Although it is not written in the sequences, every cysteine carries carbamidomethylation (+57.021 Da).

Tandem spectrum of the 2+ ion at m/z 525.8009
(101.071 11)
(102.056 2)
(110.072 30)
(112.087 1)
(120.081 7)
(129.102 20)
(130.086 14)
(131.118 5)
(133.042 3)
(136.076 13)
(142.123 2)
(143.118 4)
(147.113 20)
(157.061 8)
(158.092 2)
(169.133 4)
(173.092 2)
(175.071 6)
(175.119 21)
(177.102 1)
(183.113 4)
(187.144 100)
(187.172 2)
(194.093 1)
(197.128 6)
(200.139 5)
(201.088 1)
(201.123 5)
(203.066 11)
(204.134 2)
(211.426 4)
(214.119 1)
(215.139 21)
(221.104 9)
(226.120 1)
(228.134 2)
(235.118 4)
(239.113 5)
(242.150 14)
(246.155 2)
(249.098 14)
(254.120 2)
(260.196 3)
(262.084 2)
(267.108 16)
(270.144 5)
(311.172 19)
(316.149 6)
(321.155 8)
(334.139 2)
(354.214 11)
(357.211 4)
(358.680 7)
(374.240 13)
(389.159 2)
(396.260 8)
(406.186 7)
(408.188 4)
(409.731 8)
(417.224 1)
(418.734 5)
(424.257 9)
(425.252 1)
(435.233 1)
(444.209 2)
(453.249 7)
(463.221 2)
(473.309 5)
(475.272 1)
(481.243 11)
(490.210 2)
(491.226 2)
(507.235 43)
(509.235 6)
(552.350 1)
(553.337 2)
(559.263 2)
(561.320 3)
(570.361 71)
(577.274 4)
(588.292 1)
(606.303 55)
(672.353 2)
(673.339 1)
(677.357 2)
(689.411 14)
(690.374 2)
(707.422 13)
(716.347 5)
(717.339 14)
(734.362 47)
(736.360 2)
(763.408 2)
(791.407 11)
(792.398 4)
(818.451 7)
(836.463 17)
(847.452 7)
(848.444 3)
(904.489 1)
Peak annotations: 110.072 is Imm-H | 129.102 is y1-H2O | 130.086 is y1-NH3 | 147.113 is y1 | 187.144 is a2 | 197.128 is b2-H2O | 215.139 is b2 | 260.196 is y2 | 311.172 is internal PVN | 354.214 is y6^2 | 357.211 is y3-NH3 | 374.240 is y3 | 418.734 is y7^2 | 424.257 is internal PVNI | 453.249 is a4 | 473.309 is y4 | 475.272 is y8^2 | 481.243 is b4 | 553.337 is y5-NH3 | 570.361 is y5 | 677.357 is b6 | 707.422 is y6 | 763.408 is a7 | 791.407 is b7 | 836.463 is y7 | 904.489 is b8
Proposed sequence: TIQ(+0.98)HPVNIK (0.99)
Chemical formula: C47H79N13O14; Precursor mass error: +0.3 ppm; Bond coverage: 8 of 8; Taxon: Clostridioides difficile; Residues whose order the peaks leave open: none

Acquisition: Species of origin: Clostridioides difficile 630. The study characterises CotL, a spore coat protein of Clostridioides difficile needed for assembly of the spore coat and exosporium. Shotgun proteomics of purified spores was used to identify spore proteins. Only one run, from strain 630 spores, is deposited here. Recorded for this sample: strain: 630; material: spores; extract: total spore proteins, urea 8 M. Proteins were digested with trypsin. The instrument was Q Exactive HF, and the fragmentation method was HCD.